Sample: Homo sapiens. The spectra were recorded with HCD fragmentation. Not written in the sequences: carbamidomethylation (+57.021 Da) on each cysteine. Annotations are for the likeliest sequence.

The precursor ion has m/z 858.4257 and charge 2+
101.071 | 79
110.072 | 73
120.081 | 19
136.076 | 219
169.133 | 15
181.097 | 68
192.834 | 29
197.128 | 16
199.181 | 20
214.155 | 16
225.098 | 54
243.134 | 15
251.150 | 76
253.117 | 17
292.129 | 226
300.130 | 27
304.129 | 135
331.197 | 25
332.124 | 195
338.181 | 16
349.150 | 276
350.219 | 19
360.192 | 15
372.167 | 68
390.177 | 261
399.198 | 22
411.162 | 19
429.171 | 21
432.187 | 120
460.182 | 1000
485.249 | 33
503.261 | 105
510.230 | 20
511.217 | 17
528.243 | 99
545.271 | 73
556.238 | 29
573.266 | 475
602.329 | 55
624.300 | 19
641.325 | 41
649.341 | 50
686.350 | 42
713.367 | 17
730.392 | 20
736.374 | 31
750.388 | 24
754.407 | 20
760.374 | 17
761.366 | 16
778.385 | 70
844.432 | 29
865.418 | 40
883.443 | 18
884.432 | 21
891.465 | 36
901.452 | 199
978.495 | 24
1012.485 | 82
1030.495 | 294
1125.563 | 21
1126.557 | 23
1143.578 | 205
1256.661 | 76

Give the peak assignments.
253.117 [y2] | 390.177 [y3] | 503.261 [y4] | 602.329 [y5] | 730.392 [y6] | 844.432 [y7] | 901.452 [y8] | 1030.495 [y9] | 1143.578 [y10] | 1256.661 [y11] | 332.124 [b3] | 460.182 [b4] | 573.266 [b5] | 686.350 [b6] | 372.167 [y3-H2O] | 485.249 [y4-H2O] | 713.367 [y6-NH3] | 883.443 [y8-H2O] | 884.432 [y8-NH3] | 1012.485 [y9-H2O] | 1125.563 [y10-H2O] | 1126.557 [y10-NH3] | 556.238 [b5-NH3] | 304.129 [a3] | 432.187 [a4] | 545.271 [a5] | 225.098 [int HS] | 243.134 [int IE] | 251.150 [int LH] | 292.129 [int YQ] | 300.130 [int GNQ] | 338.181 [int LHS] | 349.150 [int GYQ] | 350.219 [int VLH] | 399.198 [int GNQV] | 429.171 [int EGNQ] | 101.071 [imm. Q] | 110.072 [imm. H] | 120.081 [imm. F] | 136.076 [imm. Y]

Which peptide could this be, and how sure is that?
[-17.0265]-QGYQLIEGNQVLHSF, almost certain

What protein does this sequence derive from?
Complement C1r subcomponent (C1R, P00736), residues 340 to 354.

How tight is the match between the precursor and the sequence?
Theoretical m/z = 858.4230, thus error = +3.1 ppm.